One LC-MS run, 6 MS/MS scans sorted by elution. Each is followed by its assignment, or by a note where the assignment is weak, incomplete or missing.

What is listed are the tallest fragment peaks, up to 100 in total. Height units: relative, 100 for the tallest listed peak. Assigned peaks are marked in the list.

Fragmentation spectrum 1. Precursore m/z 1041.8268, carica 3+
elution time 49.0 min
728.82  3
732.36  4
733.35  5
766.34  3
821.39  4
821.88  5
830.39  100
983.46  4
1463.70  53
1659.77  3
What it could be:
* FSAC(cam)GFEASSFFASYGLAEATLFVSGSRR at M+1	60%

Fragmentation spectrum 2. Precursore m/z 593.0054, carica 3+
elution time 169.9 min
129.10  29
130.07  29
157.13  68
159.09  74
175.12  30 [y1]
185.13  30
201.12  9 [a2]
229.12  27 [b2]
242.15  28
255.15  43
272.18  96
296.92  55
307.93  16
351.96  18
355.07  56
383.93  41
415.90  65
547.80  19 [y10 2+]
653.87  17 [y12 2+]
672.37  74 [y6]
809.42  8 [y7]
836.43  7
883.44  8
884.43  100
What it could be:
* LDIQLVLTAHPTEVAR at M+1	90%
Mods: none
Chemical formula: C79H134N22O24
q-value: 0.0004
From protein: Phosphoenolpyruvate carboxylase (ppc, Q88MR4)

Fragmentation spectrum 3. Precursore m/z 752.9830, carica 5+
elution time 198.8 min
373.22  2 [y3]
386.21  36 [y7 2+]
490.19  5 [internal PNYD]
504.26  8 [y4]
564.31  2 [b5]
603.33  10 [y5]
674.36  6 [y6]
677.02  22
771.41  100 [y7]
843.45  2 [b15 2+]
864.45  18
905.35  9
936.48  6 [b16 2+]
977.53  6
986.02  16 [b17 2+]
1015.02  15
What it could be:
* LAHELLADLHKETVDWVPNYDGTEQIPAVMPTR at M+2	85%
Mods: none
Chemical formula: C168H260N44O52S
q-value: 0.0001
From protein: DNA gyrase subunit A (gyrA, Q88M08)

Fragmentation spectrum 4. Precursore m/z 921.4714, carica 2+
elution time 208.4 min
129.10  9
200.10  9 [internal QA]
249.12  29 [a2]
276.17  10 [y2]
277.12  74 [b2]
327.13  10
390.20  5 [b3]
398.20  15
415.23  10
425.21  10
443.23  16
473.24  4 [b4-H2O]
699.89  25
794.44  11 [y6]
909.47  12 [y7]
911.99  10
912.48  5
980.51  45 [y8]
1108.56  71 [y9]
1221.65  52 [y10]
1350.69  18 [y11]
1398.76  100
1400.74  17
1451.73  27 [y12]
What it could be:
* FELTEIQADYILETR at M+1	99%
Mods: none
Chemical formula: C83H129N19O28
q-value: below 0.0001
From protein: DNA topoisomerase 4 subunit A (parC, Q88DB5)

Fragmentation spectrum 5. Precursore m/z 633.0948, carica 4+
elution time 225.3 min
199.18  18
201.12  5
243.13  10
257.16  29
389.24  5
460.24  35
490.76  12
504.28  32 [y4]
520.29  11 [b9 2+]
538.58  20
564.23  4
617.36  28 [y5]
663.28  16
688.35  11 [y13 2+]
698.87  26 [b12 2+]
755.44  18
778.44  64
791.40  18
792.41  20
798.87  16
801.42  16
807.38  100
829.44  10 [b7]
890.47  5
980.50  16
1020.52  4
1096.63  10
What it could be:
* IAHQHELPLLEDLGSGSLLDLTR at M+2	90%
Mods: none
Chemical formula: C111H183N31O36
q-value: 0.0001
From protein: L-seryl-tRNA(Sec) selenium transferase (selA, Q88QJ8)

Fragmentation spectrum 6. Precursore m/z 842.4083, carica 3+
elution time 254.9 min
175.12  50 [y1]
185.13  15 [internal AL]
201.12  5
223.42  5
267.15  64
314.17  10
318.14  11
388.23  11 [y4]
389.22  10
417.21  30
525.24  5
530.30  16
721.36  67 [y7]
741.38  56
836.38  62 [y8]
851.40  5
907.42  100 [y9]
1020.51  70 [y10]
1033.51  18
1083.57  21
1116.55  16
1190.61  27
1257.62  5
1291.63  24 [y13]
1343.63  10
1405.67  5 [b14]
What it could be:
* EC(cam)VGGINGVYALGDVIADGFEGGVR at M+1	80%
* EC(cam)VGGIN(deam)GVYALGDVIADGFEGGVR	10%
The 1 Da shift has two readings: isotope or deamidation.
From protein: Sarcosine oxidase subunit alpha (soxA, Q88R09)

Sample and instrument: The analysed material came from Pseudomonas putida KT2440. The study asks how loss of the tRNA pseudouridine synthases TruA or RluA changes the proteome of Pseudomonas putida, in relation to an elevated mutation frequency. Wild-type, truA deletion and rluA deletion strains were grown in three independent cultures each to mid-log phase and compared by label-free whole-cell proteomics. Experimental condition: strain: PaW85 (KT2440 isogenic); material: whole cells; genotype: rluA deletion; medium: M9 glucose + casamino acids; time: mid-log phase. Digested with trypsin. MS/MS acquired on LTQ Orbitrap XL.